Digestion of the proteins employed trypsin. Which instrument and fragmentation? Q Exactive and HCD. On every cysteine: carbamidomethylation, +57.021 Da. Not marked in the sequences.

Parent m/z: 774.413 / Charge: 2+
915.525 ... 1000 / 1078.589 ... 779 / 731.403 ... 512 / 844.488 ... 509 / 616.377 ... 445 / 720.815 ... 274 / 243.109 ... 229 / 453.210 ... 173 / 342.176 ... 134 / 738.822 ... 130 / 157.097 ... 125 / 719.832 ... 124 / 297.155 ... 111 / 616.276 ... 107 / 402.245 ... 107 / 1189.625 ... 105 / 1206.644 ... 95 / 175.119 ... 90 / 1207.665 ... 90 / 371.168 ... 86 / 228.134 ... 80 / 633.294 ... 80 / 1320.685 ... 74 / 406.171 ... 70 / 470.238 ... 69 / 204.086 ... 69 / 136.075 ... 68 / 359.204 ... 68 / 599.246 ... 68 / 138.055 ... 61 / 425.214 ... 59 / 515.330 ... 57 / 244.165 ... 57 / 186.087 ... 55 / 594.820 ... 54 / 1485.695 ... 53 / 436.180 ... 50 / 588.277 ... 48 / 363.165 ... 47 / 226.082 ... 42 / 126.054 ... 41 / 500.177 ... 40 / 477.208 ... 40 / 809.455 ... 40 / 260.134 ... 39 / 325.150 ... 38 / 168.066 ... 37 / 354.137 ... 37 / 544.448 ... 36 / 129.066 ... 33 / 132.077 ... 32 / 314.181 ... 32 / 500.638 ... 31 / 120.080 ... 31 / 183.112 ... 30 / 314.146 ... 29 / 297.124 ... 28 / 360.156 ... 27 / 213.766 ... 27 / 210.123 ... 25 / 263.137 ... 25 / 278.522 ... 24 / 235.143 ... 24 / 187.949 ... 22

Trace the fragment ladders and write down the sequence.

Taking the precursor at m/z 774.413 with its charge of 2+, we get a neutral mass of 1546.811 Da.

y series read C-terminus first; origin at water plus a proton (19.018):
y1 175.119: +156.101 = R
y3 402.245: +227.126 = a gap that fits A + R, or L/I + N, or Q + V (order open)
y4 515.330: +113.085 = L/I
y5 616.377: +101.047 = T
y6 731.403: +115.026 = D
y7 844.488: +113.085 = L/I
y8 915.525: +71.037 = A
y9 1078.589: +163.064 = Y
y10 1206.644: +128.055 = Q
y11 1320.685: +114.041 = N
Remaining mass between the last y ion and MH+: 227.13 = a gap that fits A + R, or L/I + N, or Q + V (order open)

Beginning at a proton (1.007), read the b ions from the N-terminus:
b ion 157.097: +156.090 = a gap that fits R, or G + V (order open)
b ion 228.134: +71.037 = A
b ion 342.176: +114.042 = N
b ion 470.238: +128.062 = Q
b ion 633.294: +163.056 = Y

Partial sequence: <156.090>ANQYALDTL<227.126>R. I and L are not distinguished.

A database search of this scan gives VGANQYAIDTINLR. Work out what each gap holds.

- VG: calculated 156.090, observed 156.090
- NL: calculated 227.127, observed 227.126
Whole peptide: calculated 1546.810 Da, measured 1546.811.

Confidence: 99%
Assigned peaks: 129.066 internal GA, 136.075 immonium Y, 157.097 b2, 175.119 y1, 186.087 internal AN, 210.123 b3-H2O, 228.134 b3, 243.109 internal NQ, 314.146 internal ANQ, 314.181 a4, 325.150 b4-NH3, 342.176 b4, 363.165 internal QYA, 371.168 internal GANQ, 402.245 y3, 406.171 internal NQY, 453.210 b5-NH3, 470.238 b5, 477.208 internal ANQY, 515.330 y4, 594.820 y10-H2O 2+, 616.276 b6-NH3, 616.377 y5, 633.294 b6, 731.403 y6, 844.488 y7, 915.525 y8, 1078.589 y9, 1189.625 y10-NH3, 1206.644 y10, 1320.685 y11